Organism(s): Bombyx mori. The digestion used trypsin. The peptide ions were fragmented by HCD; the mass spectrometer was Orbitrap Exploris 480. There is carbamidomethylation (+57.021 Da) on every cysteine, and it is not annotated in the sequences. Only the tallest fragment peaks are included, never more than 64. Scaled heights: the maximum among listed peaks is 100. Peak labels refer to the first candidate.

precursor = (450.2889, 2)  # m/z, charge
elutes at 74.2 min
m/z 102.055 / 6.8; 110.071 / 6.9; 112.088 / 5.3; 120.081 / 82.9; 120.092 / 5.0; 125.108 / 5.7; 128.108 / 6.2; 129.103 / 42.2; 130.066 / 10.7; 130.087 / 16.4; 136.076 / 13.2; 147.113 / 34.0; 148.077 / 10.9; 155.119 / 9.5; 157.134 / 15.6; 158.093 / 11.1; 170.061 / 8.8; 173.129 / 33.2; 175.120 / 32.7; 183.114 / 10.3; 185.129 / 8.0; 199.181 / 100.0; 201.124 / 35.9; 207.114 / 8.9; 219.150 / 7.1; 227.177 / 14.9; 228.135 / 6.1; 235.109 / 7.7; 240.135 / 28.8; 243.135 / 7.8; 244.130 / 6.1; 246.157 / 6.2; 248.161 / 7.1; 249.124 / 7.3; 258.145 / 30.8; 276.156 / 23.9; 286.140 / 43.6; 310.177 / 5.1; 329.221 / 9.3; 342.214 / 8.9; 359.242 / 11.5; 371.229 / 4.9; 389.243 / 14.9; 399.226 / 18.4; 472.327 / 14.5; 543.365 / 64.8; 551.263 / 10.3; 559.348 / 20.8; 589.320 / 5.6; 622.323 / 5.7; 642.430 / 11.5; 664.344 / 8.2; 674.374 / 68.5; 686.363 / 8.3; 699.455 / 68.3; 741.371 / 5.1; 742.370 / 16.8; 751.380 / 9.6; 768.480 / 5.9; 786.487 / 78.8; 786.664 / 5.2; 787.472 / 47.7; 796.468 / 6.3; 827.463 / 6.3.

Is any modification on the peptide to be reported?
No, none.

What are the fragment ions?
* 175.120 = y1 +R
* 246.157 = y2 +A
* 359.242 = y3 +L
* 472.327 = y4 +L
* 543.365 = y5 +A
* 642.430 = y6 +V
* 699.455 = y7 +G
* 786.487 = y8 +S
* 201.124 = b2 +LS
* 258.145 = b3 +G
* 158.093 = y1-NH3
* 342.214 = y3-NH3
* 768.480 = y8-H2O
* 183.114 = b2-H2O
* 240.135 = b3-H2O
* 173.129 = a2
* 228.135 = int GVA
* 244.130 = int SGV
* 112.088 = immonium R-NH3

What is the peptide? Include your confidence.
LSGVALLAR
Est. probability: 0.99
Other candidates: n/a
Probable second peptide in the scan: LIDGLLEK, 2+, precursor 450.77. Ions: y1 147.113, b2 227.177, y2 276.156, y3 389.243, b4 399.226, y5 559.348, y6 674.374